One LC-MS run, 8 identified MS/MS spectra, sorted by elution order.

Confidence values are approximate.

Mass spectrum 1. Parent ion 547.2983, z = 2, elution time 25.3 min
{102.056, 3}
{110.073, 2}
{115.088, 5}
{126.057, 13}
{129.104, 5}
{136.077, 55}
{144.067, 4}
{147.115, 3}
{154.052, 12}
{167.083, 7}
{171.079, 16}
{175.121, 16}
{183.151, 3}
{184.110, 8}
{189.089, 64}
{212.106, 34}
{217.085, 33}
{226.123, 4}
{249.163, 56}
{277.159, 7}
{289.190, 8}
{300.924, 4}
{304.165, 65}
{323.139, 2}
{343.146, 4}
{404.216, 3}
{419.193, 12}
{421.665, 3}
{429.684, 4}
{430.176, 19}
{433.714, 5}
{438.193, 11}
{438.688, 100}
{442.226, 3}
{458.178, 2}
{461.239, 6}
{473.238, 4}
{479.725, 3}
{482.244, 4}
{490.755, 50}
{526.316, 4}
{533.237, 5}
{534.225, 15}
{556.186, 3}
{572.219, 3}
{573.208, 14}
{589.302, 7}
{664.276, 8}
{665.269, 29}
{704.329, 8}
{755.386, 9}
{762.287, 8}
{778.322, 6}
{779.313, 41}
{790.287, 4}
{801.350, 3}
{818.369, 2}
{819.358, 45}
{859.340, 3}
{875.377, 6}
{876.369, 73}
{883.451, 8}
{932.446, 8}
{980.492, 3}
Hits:
1. IPQNDTHIR (fairly confident)
Fragment matches:
{102.056, 3} = ?
{110.073, 2} = imm H
{115.088, 5} = ?
{126.057, 13} = ?
{129.104, 5} = ?
{136.077, 55} = ?
{144.067, 4} = ?
{147.115, 3} = ?
{154.052, 12} = ?
{167.083, 7} = ?
{171.079, 16} = ?
{175.121, 16} = y1
{183.151, 3} = a2
{184.110, 8} = ?
{189.089, 64} = ?
{212.106, 34} = ?
{217.085, 33} = ?
{226.123, 4} = ?
{249.163, 56} = ?
{277.159, 7} = ?
{289.190, 8} = ?
{300.924, 4} = ?
{304.165, 65} = ?
{323.139, 2} = ?
{343.146, 4} = ?
{404.216, 3} = ?
{419.193, 12} = ?
{421.665, 3} = ?
{429.684, 4} = ?
{430.176, 19} = ?
{433.714, 5} = y7-NH3(2+)
{438.193, 11} = ?
{438.688, 100} = ?
{442.226, 3} = y7(2+)
{458.178, 2} = ?
{461.239, 6} = ?
{473.238, 4} = ?
{479.725, 3} = ?
{482.244, 4} = y8-NH3(2+)
{490.755, 50} = y8(2+)
{526.316, 4} = y4
{533.237, 5} = ?
{534.225, 15} = ?
{556.186, 3} = ?
{572.219, 3} = ?
{573.208, 14} = ?
{589.302, 7} = ?
{664.276, 8} = ?
{665.269, 29} = ?
{704.329, 8} = ?
{755.386, 9} = y6
{762.287, 8} = ?
{778.322, 6} = ?
{779.313, 41} = ?
{790.287, 4} = ?
{801.350, 3} = ?
{818.369, 2} = ?
{819.358, 45} = ?
{859.340, 3} = ?
{875.377, 6} = ?
{876.369, 73} = ?
{883.451, 8} = y7
{932.446, 8} = ?
{980.492, 3} = y8
Probably co-isolated: SEPNMNDER [z=2] - b2 at 217.085 | y2 at 304.165 | y3 at 419.193 | y4 at 533.237 | y5 at 664.276 | y6 at 778.322 | y7 at 875.377

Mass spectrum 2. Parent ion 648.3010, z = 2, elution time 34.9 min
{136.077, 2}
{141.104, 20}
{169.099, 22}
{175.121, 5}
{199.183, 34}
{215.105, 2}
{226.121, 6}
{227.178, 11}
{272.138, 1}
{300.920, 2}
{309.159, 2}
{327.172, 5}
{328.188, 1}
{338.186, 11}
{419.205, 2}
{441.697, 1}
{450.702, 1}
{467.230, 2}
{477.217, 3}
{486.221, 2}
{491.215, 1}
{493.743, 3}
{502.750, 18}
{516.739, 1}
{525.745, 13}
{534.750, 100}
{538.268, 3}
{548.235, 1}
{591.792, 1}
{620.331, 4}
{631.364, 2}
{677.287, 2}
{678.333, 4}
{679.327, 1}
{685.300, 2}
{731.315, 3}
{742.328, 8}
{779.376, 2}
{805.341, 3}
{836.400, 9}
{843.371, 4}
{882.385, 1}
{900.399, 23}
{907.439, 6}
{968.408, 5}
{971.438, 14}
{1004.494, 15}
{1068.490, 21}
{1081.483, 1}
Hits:
1. VDIYQEDEER (fairly confident)
Fragment matches:
{136.077, 2} = imm Y
{141.104, 20} = ?
{169.099, 22} = ?
{175.121, 5} = y1
{199.183, 34} = ?
{215.105, 2} = b2
{226.121, 6} = ?
{227.178, 11} = ?
{272.138, 1} = ?
{300.920, 2} = ?
{309.159, 2} = ?
{327.172, 5} = ?
{328.188, 1} = b3
{338.186, 11} = ?
{419.205, 2} = ?
{441.697, 1} = ?
{450.702, 1} = ?
{467.230, 2} = ?
{477.217, 3} = ?
{486.221, 2} = ?
{491.215, 1} = ?
{493.743, 3} = ?
{502.750, 18} = ?
{516.739, 1} = ?
{525.745, 13} = ?
{534.750, 100} = ?
{538.268, 3} = ?
{548.235, 1} = y4
{591.792, 1} = ?
{620.331, 4} = ?
{631.364, 2} = ?
{677.287, 2} = y5
{678.333, 4} = ?
{679.327, 1} = ?
{685.300, 2} = ?
{731.315, 3} = ?
{742.328, 8} = ?
{779.376, 2} = ?
{805.341, 3} = y6
{836.400, 9} = ?
{843.371, 4} = ?
{882.385, 1} = ?
{900.399, 23} = ?
{907.439, 6} = ?
{968.408, 5} = y7
{971.438, 14} = ?
{1004.494, 15} = ?
{1068.490, 21} = ?
{1081.483, 1} = y8
Probably co-isolated: IIPAGTGM[+15.9949]AEYR [z=2] - b2 at 227.178 | y2 at 338.186 | y3 at 467.230 | y4 at 538.268 | y6 at 742.328 | y7 at 843.371 | y8 at 900.399 | y9 at 971.438 | y10 at 1068.490

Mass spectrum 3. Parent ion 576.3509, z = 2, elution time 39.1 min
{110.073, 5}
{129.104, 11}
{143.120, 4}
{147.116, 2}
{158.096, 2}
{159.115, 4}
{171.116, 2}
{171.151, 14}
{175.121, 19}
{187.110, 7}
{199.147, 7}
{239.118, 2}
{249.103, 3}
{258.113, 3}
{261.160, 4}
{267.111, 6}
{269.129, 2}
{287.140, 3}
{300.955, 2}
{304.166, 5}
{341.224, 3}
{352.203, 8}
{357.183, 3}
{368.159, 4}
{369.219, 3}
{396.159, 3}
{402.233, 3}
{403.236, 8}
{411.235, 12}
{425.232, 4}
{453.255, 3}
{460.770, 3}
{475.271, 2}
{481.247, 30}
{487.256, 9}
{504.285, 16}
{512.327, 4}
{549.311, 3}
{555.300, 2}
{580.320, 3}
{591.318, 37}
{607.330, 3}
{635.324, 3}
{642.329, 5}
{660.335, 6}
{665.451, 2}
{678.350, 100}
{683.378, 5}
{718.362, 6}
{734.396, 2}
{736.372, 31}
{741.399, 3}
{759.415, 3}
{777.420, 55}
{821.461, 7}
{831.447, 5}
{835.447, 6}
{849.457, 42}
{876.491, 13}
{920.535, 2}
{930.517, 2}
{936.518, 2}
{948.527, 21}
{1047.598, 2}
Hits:
1. KLNLPVPENK (fairly confident)
Fragment matches:
{110.073, 5} = ?
{129.104, 11} = y1-H2O
{143.120, 4} = ?
{147.116, 2} = y1
{158.096, 2} = ?
{159.115, 4} = ?
{171.116, 2} = ?
{171.151, 14} = ?
{175.121, 19} = ?
{187.110, 7} = ?
{199.147, 7} = ?
{239.118, 2} = ?
{249.103, 3} = ?
{258.113, 3} = ?
{261.160, 4} = y2
{267.111, 6} = ?
{269.129, 2} = ?
{287.140, 3} = ?
{300.955, 2} = ?
{304.166, 5} = ?
{341.224, 3} = ?
{352.203, 8} = ?
{357.183, 3} = ?
{368.159, 4} = ?
{369.219, 3} = ?
{396.159, 3} = ?
{402.233, 3} = ?
{403.236, 8} = ?
{411.235, 12} = ?
{425.232, 4} = ?
{453.255, 3} = ?
{460.770, 3} = ?
{475.271, 2} = ?
{481.247, 30} = ?
{487.256, 9} = y4
{504.285, 16} = ?
{512.327, 4} = ?
{549.311, 3} = ?
{555.300, 2} = ?
{580.320, 3} = ?
{591.318, 37} = ?
{607.330, 3} = ?
{635.324, 3} = ?
{642.329, 5} = ?
{660.335, 6} = ?
{665.451, 2} = ?
{678.350, 100} = ?
{683.378, 5} = y6
{718.362, 6} = ?
{734.396, 2} = ?
{736.372, 31} = ?
{741.399, 3} = ?
{759.415, 3} = ?
{777.420, 55} = ?
{821.461, 7} = ?
{831.447, 5} = ?
{835.447, 6} = ?
{849.457, 42} = ?
{876.491, 13} = ?
{920.535, 2} = ?
{930.517, 2} = ?
{936.518, 2} = ?
{948.527, 21} = ?
{1047.598, 2} = ?

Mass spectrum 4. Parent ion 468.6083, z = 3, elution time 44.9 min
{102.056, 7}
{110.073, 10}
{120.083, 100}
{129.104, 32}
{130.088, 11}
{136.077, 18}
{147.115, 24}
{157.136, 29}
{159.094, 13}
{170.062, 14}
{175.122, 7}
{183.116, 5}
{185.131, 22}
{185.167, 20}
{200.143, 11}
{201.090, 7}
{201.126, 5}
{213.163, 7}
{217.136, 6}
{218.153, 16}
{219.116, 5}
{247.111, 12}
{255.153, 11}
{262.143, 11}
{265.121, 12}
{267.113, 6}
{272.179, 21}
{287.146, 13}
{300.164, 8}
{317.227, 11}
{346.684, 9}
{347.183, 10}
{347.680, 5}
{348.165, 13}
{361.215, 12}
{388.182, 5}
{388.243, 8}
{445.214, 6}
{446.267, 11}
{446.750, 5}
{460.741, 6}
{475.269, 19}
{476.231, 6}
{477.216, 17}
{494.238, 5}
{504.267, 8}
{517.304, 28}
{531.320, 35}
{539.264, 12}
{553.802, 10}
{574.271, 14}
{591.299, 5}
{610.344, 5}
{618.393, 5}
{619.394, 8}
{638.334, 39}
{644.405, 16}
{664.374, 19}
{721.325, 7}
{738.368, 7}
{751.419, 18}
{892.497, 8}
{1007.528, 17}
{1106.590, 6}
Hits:
1. LAIVDGNGEFLKK (confident)
Fragment matches:
{102.056, 7} = imm E
{110.073, 10} = ?
{120.083, 100} = imm F
{129.104, 32} = y1-H2O
{130.088, 11} = y1-NH3
{136.077, 18} = ?
{147.115, 24} = y1
{157.136, 29} = a2
{159.094, 13} = ?
{170.062, 14} = ?
{175.122, 7} = ?
{183.116, 5} = ?
{185.131, 22} = b2
{185.167, 20} = ?
{200.143, 11} = ?
{201.090, 7} = ?
{201.126, 5} = ?
{213.163, 7} = ?
{217.136, 6} = ?
{218.153, 16} = ?
{219.116, 5} = ?
{247.111, 12} = ?
{255.153, 11} = ?
{262.143, 11} = ?
{265.121, 12} = ?
{267.113, 6} = ?
{272.179, 21} = ?
{287.146, 13} = ?
{300.164, 8} = ?
{317.227, 11} = ?
{346.684, 9} = ?
{347.183, 10} = ?
{347.680, 5} = ?
{348.165, 13} = ?
{361.215, 12} = ?
{388.182, 5} = ?
{388.243, 8} = ?
{445.214, 6} = ?
{446.267, 11} = ?
{446.750, 5} = y8(2+)
{460.741, 6} = ?
{475.269, 19} = ?
{476.231, 6} = ?
{477.216, 17} = ?
{494.238, 5} = ?
{504.267, 8} = y9(2+)
{517.304, 28} = ?
{531.320, 35} = ?
{539.264, 12} = ?
{553.802, 10} = y10(2+)
{574.271, 14} = ?
{591.299, 5} = ?
{610.344, 5} = y11(2+)
{618.393, 5} = ?
{619.394, 8} = ?
{638.334, 39} = ?
{644.405, 16} = ?
{664.374, 19} = ?
{721.325, 7} = ?
{738.368, 7} = ?
{751.419, 18} = ?
{892.497, 8} = y8
{1007.528, 17} = y9
{1106.590, 6} = y10

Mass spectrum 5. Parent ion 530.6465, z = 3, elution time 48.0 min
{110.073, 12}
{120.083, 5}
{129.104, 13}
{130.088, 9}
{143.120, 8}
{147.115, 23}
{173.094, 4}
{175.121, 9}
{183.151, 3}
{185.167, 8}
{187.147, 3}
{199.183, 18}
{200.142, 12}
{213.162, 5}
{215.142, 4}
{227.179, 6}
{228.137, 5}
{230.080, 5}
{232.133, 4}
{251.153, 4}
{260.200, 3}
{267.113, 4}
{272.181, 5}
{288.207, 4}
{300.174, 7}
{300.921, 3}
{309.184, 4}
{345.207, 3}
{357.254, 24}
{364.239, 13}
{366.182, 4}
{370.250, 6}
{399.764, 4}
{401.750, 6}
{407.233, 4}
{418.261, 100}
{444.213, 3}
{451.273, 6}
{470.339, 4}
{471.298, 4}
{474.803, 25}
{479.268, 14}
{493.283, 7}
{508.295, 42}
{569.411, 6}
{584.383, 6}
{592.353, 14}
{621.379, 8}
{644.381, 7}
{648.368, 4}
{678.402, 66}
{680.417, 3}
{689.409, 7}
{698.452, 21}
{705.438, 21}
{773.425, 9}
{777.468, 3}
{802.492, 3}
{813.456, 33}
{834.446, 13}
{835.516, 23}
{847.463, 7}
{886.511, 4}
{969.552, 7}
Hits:
1. KLQTINDVGLGYIR (confident)
Fragment matches:
{110.073, 12} = ?
{120.083, 5} = ?
{129.104, 13} = ?
{130.088, 9} = ?
{143.120, 8} = ?
{147.115, 23} = ?
{173.094, 4} = ?
{175.121, 9} = y1
{183.151, 3} = ?
{185.167, 8} = ?
{187.147, 3} = ?
{199.183, 18} = ?
{200.142, 12} = ?
{213.162, 5} = ?
{215.142, 4} = ?
{227.179, 6} = ?
{228.137, 5} = internal-GLG
{230.080, 5} = ?
{232.133, 4} = ?
{251.153, 4} = ?
{260.200, 3} = ?
{267.113, 4} = ?
{272.181, 5} = ?
{288.207, 4} = y2
{300.174, 7} = ?
{300.921, 3} = ?
{309.184, 4} = ?
{345.207, 3} = ?
{357.254, 24} = ?
{364.239, 13} = ?
{366.182, 4} = ?
{370.250, 6} = b3
{399.764, 4} = ?
{401.750, 6} = ?
{407.233, 4} = b7(2+)
{418.261, 100} = ?
{444.213, 3} = internal-TIND
{451.273, 6} = y3
{470.339, 4} = ?
{471.298, 4} = b4
{474.803, 25} = ?
{479.268, 14} = ?
{493.283, 7} = ?
{508.295, 42} = y4
{569.411, 6} = ?
{584.383, 6} = b5
{592.353, 14} = ?
{621.379, 8} = y5
{644.381, 7} = ?
{648.368, 4} = ?
{678.402, 66} = y6
{680.417, 3} = b6-H2O
{689.409, 7} = ?
{698.452, 21} = ?
{705.438, 21} = ?
{773.425, 9} = ?
{777.468, 3} = y7
{802.492, 3} = ?
{813.456, 33} = b7
{834.446, 13} = ?
{835.516, 23} = ?
{847.463, 7} = ?
{886.511, 4} = ?
{969.552, 7} = b9

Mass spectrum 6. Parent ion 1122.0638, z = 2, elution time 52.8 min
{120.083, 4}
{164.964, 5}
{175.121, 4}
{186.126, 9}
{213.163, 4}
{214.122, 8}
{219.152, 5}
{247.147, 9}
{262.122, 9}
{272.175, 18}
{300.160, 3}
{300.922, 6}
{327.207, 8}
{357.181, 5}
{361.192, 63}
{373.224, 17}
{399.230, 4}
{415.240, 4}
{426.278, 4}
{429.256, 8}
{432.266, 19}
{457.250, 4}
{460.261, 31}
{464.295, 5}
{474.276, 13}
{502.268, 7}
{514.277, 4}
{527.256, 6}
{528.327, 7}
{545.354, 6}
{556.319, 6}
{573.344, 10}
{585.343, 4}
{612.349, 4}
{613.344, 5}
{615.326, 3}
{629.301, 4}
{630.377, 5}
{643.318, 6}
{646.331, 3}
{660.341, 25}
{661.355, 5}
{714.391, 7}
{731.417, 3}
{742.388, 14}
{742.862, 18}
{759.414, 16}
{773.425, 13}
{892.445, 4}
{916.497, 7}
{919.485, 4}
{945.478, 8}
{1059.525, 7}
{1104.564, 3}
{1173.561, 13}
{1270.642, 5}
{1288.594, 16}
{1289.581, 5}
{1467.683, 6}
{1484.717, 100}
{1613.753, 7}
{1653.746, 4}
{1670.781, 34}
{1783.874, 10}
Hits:
1. VFNVLGEPVDNNGDISAETPR (confident)
Fragment matches:
{120.083, 4} = imm F
{164.964, 5} = ?
{175.121, 4} = y1
{186.126, 9} = internal-NV-CO
{213.163, 4} = internal-VL
{214.122, 8} = internal-NV
{219.152, 5} = a2
{247.147, 9} = b2
{262.122, 9} = internal-FN
{272.175, 18} = y2
{300.160, 3} = internal-LGE
{300.922, 6} = ?
{327.207, 8} = internal-NVL
{357.181, 5} = ?
{361.192, 63} = b3
{373.224, 17} = y3
{399.230, 4} = internal-VLGE
{415.240, 4} = ?
{426.278, 4} = ?
{429.256, 8} = ?
{432.266, 19} = a4
{457.250, 4} = ?
{460.261, 31} = b4
{464.295, 5} = ?
{474.276, 13} = internal-FNVL
{502.268, 7} = y4
{514.277, 4} = ?
{527.256, 6} = ?
{528.327, 7} = ?
{545.354, 6} = a5
{556.319, 6} = b5-NH3
{573.344, 10} = b5
{585.343, 4} = ?
{612.349, 4} = ?
{613.344, 5} = b6-NH3
{615.326, 3} = ?
{629.301, 4} = ?
{630.377, 5} = ?
{643.318, 6} = y6-NH3
{646.331, 3} = ?
{660.341, 25} = y6
{661.355, 5} = ?
{714.391, 7} = ?
{731.417, 3} = a7
{742.388, 14} = b7-NH3
{742.862, 18} = y14(2+)
{759.414, 16} = b7
{773.425, 13} = y7
{892.445, 4} = y17(2+)
{916.497, 7} = ?
{919.485, 4} = ?
{945.478, 8} = y9
{1059.525, 7} = y10
{1104.564, 3} = ?
{1173.561, 13} = y11
{1270.642, 5} = ?
{1288.594, 16} = y12
{1289.581, 5} = ?
{1467.683, 6} = y14-NH3
{1484.717, 100} = y14
{1613.753, 7} = y15
{1653.746, 4} = y16-NH3
{1670.781, 34} = y16
{1783.874, 10} = y17

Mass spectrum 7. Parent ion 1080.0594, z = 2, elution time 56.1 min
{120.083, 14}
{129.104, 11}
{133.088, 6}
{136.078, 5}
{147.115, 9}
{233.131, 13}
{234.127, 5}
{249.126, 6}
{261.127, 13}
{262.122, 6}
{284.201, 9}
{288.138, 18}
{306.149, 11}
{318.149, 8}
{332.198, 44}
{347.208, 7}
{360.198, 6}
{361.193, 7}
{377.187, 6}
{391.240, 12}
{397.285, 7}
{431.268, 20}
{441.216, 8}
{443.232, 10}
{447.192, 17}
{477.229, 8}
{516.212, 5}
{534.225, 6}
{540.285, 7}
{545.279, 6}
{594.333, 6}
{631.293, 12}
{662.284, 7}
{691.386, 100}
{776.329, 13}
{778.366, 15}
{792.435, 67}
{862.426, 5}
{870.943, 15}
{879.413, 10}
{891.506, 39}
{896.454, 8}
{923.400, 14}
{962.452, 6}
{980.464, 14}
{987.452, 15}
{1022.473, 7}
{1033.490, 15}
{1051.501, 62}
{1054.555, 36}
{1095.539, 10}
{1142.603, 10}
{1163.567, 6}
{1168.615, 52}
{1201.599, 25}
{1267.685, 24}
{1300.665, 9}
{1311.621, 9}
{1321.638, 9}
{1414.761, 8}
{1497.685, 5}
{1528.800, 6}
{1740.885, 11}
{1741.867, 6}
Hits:
1. FTGLPTNQVFGTGTYLDTAR (fairly confident)
Fragment matches:
{120.083, 14} = imm F
{129.104, 11} = ?
{133.088, 6} = ?
{136.078, 5} = imm Y
{147.115, 9} = ?
{233.131, 13} = ?
{234.127, 5} = ?
{249.126, 6} = b2
{261.127, 13} = ?
{262.122, 6} = ?
{284.201, 9} = ?
{288.138, 18} = b3-H2O
{306.149, 11} = b3
{318.149, 8} = ?
{332.198, 44} = ?
{347.208, 7} = y3
{360.198, 6} = ?
{361.193, 7} = ?
{377.187, 6} = ?
{391.240, 12} = ?
{397.285, 7} = ?
{431.268, 20} = ?
{441.216, 8} = ?
{443.232, 10} = ?
{447.192, 17} = ?
{477.229, 8} = ?
{516.212, 5} = ?
{534.225, 6} = ?
{540.285, 7} = ?
{545.279, 6} = ?
{594.333, 6} = ?
{631.293, 12} = ?
{662.284, 7} = ?
{691.386, 100} = ?
{776.329, 13} = ?
{778.366, 15} = ?
{792.435, 67} = ?
{862.426, 5} = y16-NH3(2+)
{870.943, 15} = y16(2+)
{879.413, 10} = ?
{891.506, 39} = ?
{896.454, 8} = y8
{923.400, 14} = ?
{962.452, 6} = ?
{980.464, 14} = ?
{987.452, 15} = ?
{1022.473, 7} = ?
{1033.490, 15} = ?
{1051.501, 62} = ?
{1054.555, 36} = ?
{1095.539, 10} = ?
{1142.603, 10} = ?
{1163.567, 6} = ?
{1168.615, 52} = ?
{1201.599, 25} = y11
{1267.685, 24} = ?
{1300.665, 9} = y12
{1311.621, 9} = ?
{1321.638, 9} = ?
{1414.761, 8} = ?
{1497.685, 5} = ?
{1528.800, 6} = ?
{1740.885, 11} = y16
{1741.867, 6} = ?

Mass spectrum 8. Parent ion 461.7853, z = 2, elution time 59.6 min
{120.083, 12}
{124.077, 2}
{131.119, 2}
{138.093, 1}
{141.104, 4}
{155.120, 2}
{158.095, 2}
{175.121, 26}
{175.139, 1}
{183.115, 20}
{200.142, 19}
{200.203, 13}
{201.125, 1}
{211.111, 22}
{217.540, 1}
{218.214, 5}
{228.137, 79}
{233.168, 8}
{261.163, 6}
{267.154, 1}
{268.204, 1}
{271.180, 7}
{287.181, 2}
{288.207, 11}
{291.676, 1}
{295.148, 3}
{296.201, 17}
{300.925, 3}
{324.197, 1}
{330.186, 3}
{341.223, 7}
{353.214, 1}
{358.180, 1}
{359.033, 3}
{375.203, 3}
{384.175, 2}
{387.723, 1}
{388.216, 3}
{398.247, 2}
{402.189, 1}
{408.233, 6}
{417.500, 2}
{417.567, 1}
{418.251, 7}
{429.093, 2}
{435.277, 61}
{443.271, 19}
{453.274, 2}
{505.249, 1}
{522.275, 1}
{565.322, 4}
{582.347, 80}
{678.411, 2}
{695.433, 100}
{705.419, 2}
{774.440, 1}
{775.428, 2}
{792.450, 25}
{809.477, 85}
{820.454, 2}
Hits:
1. INLFFIR (confident)
Fragment matches:
{120.083, 12} = imm F
{124.077, 2} = ?
{131.119, 2} = ?
{138.093, 1} = ?
{141.104, 4} = ?
{155.120, 2} = ?
{158.095, 2} = y1-NH3
{175.121, 26} = y1
{175.139, 1} = ?
{183.115, 20} = ?
{200.142, 19} = a2
{200.203, 13} = ?
{201.125, 1} = ?
{211.111, 22} = b2-NH3
{217.540, 1} = ?
{218.214, 5} = ?
{228.137, 79} = b2
{233.168, 8} = internal-LF-CO
{261.163, 6} = internal-LF
{267.154, 1} = internal-FF-CO
{268.204, 1} = ?
{271.180, 7} = y2-NH3
{287.181, 2} = ?
{288.207, 11} = y2
{291.676, 1} = y4(2+)
{295.148, 3} = internal-FF
{296.201, 17} = ?
{300.925, 3} = ?
{324.197, 1} = b3-NH3
{330.186, 3} = ?
{341.223, 7} = b3
{353.214, 1} = ?
{358.180, 1} = ?
{359.033, 3} = ?
{375.203, 3} = ?
{384.175, 2} = ?
{387.723, 1} = ?
{388.216, 3} = ?
{398.247, 2} = ?
{402.189, 1} = ?
{408.233, 6} = internal-LFF
{417.500, 2} = ?
{417.567, 1} = ?
{418.251, 7} = y3-NH3
{429.093, 2} = ?
{435.277, 61} = y3
{443.271, 19} = ?
{453.274, 2} = precursor-NH3(2+)
{505.249, 1} = ?
{522.275, 1} = internal-NLFF
{565.322, 4} = y4-NH3
{582.347, 80} = y4
{678.411, 2} = y5-NH3
{695.433, 100} = y5
{705.419, 2} = ?
{774.440, 1} = ?
{775.428, 2} = ?
{792.450, 25} = y6-NH3
{809.477, 85} = y6
{820.454, 2} = ?

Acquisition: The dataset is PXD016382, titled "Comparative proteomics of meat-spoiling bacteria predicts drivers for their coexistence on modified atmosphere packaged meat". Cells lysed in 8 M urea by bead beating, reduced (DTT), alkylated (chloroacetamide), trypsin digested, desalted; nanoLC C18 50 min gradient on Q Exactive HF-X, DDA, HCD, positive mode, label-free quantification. Protein cleavage by trypsin. Data were collected with HCD fragmentation on Q Exactive HF-X.